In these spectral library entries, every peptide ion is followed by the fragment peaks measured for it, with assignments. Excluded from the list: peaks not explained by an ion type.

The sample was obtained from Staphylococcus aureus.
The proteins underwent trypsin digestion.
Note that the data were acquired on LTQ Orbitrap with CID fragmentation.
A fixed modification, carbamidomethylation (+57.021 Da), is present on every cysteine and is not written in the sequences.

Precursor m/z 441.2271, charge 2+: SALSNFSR
peak_mz:131.082, RelativeIntensity:40, assignment:a2
peak_mz:159.077, RelativeIntensity:132, assignment:b2
peak_mz:173.129, RelativeIntensity:24, assignment:int LS-CO
peak_mz:175.119, RelativeIntensity:24, assignment:y1
peak_mz:201.123, RelativeIntensity:40, assignment:int LS
peak_mz:262.151, RelativeIntensity:110, assignment:y2
peak_mz:272.161, RelativeIntensity:260, assignment:b3
peak_mz:341.182, RelativeIntensity:37, assignment:b4-H2O
peak_mz:353.188, RelativeIntensity:44, assignment:y6-H2O^2
peak_mz:359.193, RelativeIntensity:104, assignment:b4
peak_mz:362.193, RelativeIntensity:887, assignment:y6^2
peak_mz:397.712, RelativeIntensity:24, assignment:y7^2
peak_mz:409.220, RelativeIntensity:114, assignment:y3
peak_mz:432.222, RelativeIntensity:455, assignment:p-H2O^2
peak_mz:455.226, RelativeIntensity:25, assignment:b5-H2O
peak_mz:473.237, RelativeIntensity:31, assignment:b5
peak_mz:523.263, RelativeIntensity:238, assignment:y4
peak_mz:603.279, RelativeIntensity:51, assignment:b6-NH3
peak_mz:610.295, RelativeIntensity:999, assignment:y5
peak_mz:620.303, RelativeIntensity:50, assignment:b6
peak_mz:690.311, RelativeIntensity:22, assignment:b7-NH3
peak_mz:707.336, RelativeIntensity:16, assignment:b7
peak_mz:723.379, RelativeIntensity:787, assignment:y6
Conf.: 99%

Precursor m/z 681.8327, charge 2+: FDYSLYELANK
peak_mz:261.156, RelativeIntensity:85, assignment:y2
peak_mz:263.103, RelativeIntensity:68, assignment:b2
peak_mz:332.194, RelativeIntensity:95, assignment:y3
peak_mz:426.166, RelativeIntensity:93, assignment:b3
peak_mz:445.277, RelativeIntensity:164, assignment:y4
peak_mz:495.188, RelativeIntensity:50, assignment:b4-H2O
peak_mz:513.199, RelativeIntensity:67, assignment:b4
peak_mz:550.786, RelativeIntensity:104, assignment:y9^2
peak_mz:574.320, RelativeIntensity:271, assignment:y5
peak_mz:598.287, RelativeIntensity:79, assignment:a5
peak_mz:608.273, RelativeIntensity:212, assignment:b5-H2O
peak_mz:626.283, RelativeIntensity:288, assignment:b5
peak_mz:672.830, RelativeIntensity:306, assignment:p-H2O^2
peak_mz:737.383, RelativeIntensity:999, assignment:y6
peak_mz:771.335, RelativeIntensity:74, assignment:b6-H2O
peak_mz:789.347, RelativeIntensity:147, assignment:b6
peak_mz:850.468, RelativeIntensity:263, assignment:y7
peak_mz:900.375, RelativeIntensity:48, assignment:b7-H2O
peak_mz:918.388, RelativeIntensity:180, assignment:b7
peak_mz:937.499, RelativeIntensity:464, assignment:y8
peak_mz:1013.461, RelativeIntensity:39, assignment:b8-H2O
peak_mz:1031.473, RelativeIntensity:171, assignment:b8
peak_mz:1100.562, RelativeIntensity:488, assignment:y9
peak_mz:1102.508, RelativeIntensity:195, assignment:b9
peak_mz:1216.562, RelativeIntensity:92, assignment:b10
Conf.: 99%